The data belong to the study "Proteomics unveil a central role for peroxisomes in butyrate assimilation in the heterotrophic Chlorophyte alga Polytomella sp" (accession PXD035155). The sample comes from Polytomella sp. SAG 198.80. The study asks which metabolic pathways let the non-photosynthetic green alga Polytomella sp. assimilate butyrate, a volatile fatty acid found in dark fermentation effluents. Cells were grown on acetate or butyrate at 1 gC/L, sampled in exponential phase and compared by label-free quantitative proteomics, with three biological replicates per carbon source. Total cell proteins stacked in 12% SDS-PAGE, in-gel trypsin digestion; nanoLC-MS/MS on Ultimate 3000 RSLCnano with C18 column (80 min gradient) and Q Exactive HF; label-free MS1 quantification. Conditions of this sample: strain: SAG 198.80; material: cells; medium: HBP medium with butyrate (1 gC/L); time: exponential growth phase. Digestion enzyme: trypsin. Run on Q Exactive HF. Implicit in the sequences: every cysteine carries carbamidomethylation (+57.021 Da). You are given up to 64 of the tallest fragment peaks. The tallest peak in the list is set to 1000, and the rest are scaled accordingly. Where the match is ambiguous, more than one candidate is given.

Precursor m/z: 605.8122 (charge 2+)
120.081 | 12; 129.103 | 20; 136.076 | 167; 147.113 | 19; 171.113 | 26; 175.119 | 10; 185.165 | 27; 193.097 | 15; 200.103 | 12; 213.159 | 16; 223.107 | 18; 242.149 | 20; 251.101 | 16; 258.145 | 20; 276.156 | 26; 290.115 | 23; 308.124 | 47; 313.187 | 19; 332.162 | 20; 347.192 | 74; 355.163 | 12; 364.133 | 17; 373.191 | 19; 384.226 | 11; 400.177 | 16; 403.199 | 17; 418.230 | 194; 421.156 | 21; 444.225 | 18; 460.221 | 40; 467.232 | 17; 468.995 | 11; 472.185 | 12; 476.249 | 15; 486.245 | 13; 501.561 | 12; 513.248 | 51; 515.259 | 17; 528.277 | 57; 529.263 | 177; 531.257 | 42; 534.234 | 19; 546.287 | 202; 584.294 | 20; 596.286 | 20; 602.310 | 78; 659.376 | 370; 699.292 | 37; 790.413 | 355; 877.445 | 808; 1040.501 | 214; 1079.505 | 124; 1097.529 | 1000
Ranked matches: {"IGYSMIQAAEK": 0.99}
Mods: none
Formula: C53H87N13O17S
Monoisotopic mass: 1209.6064 Da
Mass error: +2.9 ppm
Intensity explained: 87%
From protein: Cysteine synthase (A6XGU9)
Residues: 60-70
Order not fixed by the main ion series: none
Peak annotations: y10 = 1097.529, y8 = 877.445, y6 = 659.376, y7 = 790.413, y9 = 1040.501, y5 = 546.287, y4 = 418.230, y5-17 = 529.263, imm Y = 136.076, y3 = 347.192, y5-18 = 528.277, int GYS = 308.124, int SMIQ = 460.221, b2 = 171.113, y2 = 276.156, int GYS-18 = 290.115, y1-18 = 129.103, int SMI = 332.162, int IQ = 242.149, y2-18 = 258.145, b5-18 = 534.234, int IQA = 313.187, int MIQ = 373.191, y1 = 147.113, int YS-28 = 223.107, int MIQA = 444.225, b4-18 = 403.199, int YS = 251.101, int QA = 200.103, int IQAA = 384.226